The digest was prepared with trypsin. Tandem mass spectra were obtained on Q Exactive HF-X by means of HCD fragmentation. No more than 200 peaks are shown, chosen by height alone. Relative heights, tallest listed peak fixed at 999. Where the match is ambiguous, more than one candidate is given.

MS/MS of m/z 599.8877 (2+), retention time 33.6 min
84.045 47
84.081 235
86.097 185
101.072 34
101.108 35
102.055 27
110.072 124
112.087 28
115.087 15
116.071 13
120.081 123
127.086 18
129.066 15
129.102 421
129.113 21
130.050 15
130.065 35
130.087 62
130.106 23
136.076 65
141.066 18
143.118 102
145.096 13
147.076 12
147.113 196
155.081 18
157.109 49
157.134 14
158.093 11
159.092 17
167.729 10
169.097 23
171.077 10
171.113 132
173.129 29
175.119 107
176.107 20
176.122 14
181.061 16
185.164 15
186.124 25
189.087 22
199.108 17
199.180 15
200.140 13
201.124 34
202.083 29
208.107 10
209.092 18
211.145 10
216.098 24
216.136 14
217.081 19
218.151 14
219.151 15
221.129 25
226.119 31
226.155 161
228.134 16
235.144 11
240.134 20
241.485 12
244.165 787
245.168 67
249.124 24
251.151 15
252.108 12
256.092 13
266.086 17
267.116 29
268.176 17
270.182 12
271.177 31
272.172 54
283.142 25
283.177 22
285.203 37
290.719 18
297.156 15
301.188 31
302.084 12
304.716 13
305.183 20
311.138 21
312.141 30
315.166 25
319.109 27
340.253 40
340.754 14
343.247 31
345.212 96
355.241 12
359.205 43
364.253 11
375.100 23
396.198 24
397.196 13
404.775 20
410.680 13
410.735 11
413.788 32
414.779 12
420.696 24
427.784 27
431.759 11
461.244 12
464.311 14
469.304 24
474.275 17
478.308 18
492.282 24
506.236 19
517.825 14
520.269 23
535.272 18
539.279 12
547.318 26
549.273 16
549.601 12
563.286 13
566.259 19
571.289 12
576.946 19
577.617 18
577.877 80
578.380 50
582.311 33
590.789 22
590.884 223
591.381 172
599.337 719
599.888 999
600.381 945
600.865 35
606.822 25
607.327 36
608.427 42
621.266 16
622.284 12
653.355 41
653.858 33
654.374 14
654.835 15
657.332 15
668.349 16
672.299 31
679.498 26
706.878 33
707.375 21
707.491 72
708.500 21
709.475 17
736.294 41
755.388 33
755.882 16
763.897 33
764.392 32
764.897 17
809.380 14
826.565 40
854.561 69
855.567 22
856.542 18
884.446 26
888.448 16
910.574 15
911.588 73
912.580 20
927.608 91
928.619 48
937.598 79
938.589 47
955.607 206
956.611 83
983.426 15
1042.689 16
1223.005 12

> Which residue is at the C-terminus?
It is lysine (K).

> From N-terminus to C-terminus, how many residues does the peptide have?
10 residues long.

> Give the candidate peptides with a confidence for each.
- RKPLIVFTPK (confidence 0.99)

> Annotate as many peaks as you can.
84.081 immonium K-NH3, 86.097 immonium L/I, 101.108 immonium K, 112.087 immonium R-NH3, 120.081 immonium F, 129.102 y1-H2O, 129.113 a1, 130.087 y1-NH3, 147.113 y1, 171.113 internal-TP-CO, 199.108 internal-TP, 211.145 internal-PL, 221.129 internal-FT-CO, 226.155 y2-H2O, 244.165 y2, 245.168 y2 isotope, 249.124 internal-FT, 268.176 b2-NH3, 285.203 b2, 304.716 b5++, 345.212 y3, 427.784 b7++, 469.304 b8-H2O++, 474.275 y4-H2O, 478.308 b8++, 492.282 y4, 517.825 b9-H2O++, 590.884 precursor-H2O++, 591.381 precursor-H2O++ isotope, 599.888 precursor++, 608.427 b5, 679.498 a6, 707.491 b6, 708.500 b6 isotope, 826.565 a7, 854.561 b7, 855.567 b7 isotope, 927.608 a8, 928.619 a8 isotope, 937.598 b8-H2O, 938.589 b8-NH3, 955.607 b8, 956.611 b8 isotope

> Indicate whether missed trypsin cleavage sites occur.
Cleavage was missed after R1, for a total of 1.

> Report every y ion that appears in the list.
y1, y2, y3 and y4.